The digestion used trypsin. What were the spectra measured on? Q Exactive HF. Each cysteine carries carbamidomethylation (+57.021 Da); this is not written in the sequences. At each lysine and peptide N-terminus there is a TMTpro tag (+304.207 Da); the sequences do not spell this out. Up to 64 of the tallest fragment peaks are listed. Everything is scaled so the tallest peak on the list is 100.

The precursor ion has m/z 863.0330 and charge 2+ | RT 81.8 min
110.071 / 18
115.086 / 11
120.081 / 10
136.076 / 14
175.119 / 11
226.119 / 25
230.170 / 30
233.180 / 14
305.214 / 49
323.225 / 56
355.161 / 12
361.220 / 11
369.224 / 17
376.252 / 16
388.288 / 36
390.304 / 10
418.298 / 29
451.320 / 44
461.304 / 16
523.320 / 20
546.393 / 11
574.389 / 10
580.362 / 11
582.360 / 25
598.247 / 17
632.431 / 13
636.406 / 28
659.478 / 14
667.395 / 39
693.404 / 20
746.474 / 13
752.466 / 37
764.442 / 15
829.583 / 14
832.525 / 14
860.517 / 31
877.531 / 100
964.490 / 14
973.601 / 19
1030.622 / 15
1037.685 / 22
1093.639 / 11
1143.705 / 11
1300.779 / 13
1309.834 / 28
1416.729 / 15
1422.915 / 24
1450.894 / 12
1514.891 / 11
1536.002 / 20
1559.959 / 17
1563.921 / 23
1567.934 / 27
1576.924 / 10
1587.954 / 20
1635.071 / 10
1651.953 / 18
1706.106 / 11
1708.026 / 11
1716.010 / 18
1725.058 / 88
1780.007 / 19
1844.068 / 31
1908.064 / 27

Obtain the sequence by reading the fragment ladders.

A precursor at m/z 863.0330 with charge 2+ means a neutral mass of 1724.051 Da.

y series, C-terminal residue first, counted from water plus a proton (19.018):
y1 451.320: +432.302 = K(+304.21)
y2 582.360: +131.040 = M
y4 752.466: +170.106 = a gap that may be A + V, or G + L/I (this step gives no order)
y ion 1093.639: +341.173 = residues left unassigned
Subtracting the last y ion from MH+: 631.42 = residues left unassigned

From a start of one proton (1.007), the b ions read from the N-terminal end:
b1 418.298: +417.291 = L/I with the terminal +304.21
b3 632.431: +214.133 = a gap that may be L/I + T (this step gives no order)
b4 746.474: +114.043 = N
b5 860.517: +114.043 = N
b6 973.601: +113.084 = L/I
b7 1030.622: +57.021 = G
b8 1143.705: +113.083 = L/I
MH+ minus water minus the last b ion: 563.34 = a gap that may be K(+304.21) + M (this step gives no order)

Reading, N- to C-terminus: L[214.133 Da]NNLGLMK (unresolved stretches are given as masses). L is written for L/I.

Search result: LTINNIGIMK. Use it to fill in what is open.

- TI: calculated 214.132, observed 214.133
Whole peptide: calculated 1724.052 Da, measured 1724.051.

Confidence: high, 99%
Labelled peaks: precursor (1725.058) | tag ion (305.214) | y1 (451.320) | y4 (752.466) | b5 (860.517) | b1 (418.298) | y2 (582.360) | b6 (973.601) | b7 (1030.622) | a5 (832.525) | b4 (746.474) | b3 (632.431) | y7 (1093.639) | b8 (1143.705) | a1 (390.304)